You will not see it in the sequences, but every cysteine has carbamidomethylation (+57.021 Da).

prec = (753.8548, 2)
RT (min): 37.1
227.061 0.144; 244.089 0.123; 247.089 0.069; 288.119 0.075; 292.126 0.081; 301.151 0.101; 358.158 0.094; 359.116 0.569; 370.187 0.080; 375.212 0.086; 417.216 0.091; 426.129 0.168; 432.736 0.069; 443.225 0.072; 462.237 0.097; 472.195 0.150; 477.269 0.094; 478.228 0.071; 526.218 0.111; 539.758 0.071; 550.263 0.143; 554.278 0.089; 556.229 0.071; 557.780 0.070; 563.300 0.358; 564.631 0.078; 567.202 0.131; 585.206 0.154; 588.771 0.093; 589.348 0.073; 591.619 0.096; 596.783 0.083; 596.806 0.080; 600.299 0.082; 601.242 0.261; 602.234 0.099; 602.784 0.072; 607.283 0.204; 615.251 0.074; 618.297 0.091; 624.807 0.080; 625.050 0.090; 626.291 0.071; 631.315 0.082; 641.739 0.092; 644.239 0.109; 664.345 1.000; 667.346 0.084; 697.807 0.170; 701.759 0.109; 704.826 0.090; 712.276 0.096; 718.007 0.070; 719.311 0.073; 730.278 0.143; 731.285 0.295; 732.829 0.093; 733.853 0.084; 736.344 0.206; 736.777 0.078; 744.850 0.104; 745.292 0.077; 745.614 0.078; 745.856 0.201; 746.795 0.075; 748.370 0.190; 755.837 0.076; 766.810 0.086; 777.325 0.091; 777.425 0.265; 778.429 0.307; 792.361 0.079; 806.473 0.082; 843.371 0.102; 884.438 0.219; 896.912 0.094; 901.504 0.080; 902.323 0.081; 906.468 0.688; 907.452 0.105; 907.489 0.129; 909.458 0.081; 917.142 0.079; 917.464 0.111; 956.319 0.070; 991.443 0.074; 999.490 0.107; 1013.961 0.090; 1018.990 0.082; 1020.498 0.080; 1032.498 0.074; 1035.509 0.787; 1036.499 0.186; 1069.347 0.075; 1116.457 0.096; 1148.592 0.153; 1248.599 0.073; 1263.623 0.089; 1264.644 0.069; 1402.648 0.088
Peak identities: 227.06 -> b2-NH3, 244.09 -> b2, 358.16 -> int EDL, 359.12 -> b3, 375.21 -> y3, 472.20 -> b4, 563.30 -> y5, 601.24 -> b5, 664.35 -> y6, 712.28 -> b6-H2O, 730.28 -> b6, 744.85 -> precursor-H2O^2+, 777.43 -> y7, 843.37 -> b7, 906.47 -> y8, 1035.51 -> y9, 1148.59 -> y10, 1263.62 -> y11
Proposed sequence: NEDLEEITSTDLK, 99%
Mods: none
Elemental formula: C62H103N15O28
Calculated mass: 1505.7097 Da
Observed mass: 1505.695 Da

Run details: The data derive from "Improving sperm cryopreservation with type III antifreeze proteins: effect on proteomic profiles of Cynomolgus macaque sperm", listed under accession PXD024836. Sample conditions: organism: Macaca fascicularis; material: sperm. Digestion was done with trypsin. Instrument of acquisition: timsTOF Pro.